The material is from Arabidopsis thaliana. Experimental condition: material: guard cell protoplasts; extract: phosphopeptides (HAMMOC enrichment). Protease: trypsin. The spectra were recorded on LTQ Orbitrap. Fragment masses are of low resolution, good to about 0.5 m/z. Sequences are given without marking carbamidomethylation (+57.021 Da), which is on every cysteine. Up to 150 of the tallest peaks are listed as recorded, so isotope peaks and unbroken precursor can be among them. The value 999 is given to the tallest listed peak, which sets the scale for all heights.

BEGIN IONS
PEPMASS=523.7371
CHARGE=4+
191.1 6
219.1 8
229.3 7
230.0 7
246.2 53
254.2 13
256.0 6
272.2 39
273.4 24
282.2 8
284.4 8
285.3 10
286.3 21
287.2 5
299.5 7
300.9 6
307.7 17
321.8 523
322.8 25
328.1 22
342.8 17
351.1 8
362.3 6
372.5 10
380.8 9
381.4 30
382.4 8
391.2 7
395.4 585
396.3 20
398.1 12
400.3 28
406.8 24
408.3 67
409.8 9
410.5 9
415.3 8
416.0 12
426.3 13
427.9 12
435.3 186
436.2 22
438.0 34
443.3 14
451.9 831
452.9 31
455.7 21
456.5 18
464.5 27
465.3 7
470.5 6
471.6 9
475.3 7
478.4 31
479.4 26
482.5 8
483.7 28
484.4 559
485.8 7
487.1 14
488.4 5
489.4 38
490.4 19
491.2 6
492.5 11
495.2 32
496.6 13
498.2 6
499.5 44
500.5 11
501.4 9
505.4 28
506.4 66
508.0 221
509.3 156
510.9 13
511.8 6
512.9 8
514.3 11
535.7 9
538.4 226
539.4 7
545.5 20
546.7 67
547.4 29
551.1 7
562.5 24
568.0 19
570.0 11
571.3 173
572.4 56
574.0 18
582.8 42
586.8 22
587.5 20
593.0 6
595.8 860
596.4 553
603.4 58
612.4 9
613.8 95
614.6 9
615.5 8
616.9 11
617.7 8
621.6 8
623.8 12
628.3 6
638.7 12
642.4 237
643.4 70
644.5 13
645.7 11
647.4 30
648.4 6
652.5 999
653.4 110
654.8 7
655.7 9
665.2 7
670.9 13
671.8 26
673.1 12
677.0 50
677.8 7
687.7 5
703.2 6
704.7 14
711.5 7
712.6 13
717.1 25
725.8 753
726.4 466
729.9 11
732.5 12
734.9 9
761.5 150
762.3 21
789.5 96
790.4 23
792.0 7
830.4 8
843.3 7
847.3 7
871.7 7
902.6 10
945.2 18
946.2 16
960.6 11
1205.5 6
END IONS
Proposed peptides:
  RPPGYAFLDFEDS[Phospho]RDAR: 99%
Modified residues: phosphorylation on S13; Molecular formula: C89H131N26O31P; Precursor mass error: -0.9 ppm; Matched intensity: 72%; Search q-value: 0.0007
Peak assignments: 246.2: y2, 286.3: b5++, 321.8: b6++, 395.4: b7++, 400.3: y6++, 408.3: b4, 435.3: y10+++, 451.9: b8++, 484.4: y11+++, 489.4: y8-H3PO4++, 508.0: y12+++, 509.3: b9++, 538.4: y8++, 546.7: y9-H3PO4++, 571.3: b5, 572.4: b5 isotope, 582.8: b10++, 595.8: y9++, 603.4: y10-H3PO4++, 613.8: y15+++, 642.4: b6, 643.4: b6 isotope, 647.4: b11++, 652.5: y10++, 677.0: y11-H3PO4++, 725.8: y11++, 761.5: y12++, 789.5: b7, 790.4: b7 isotope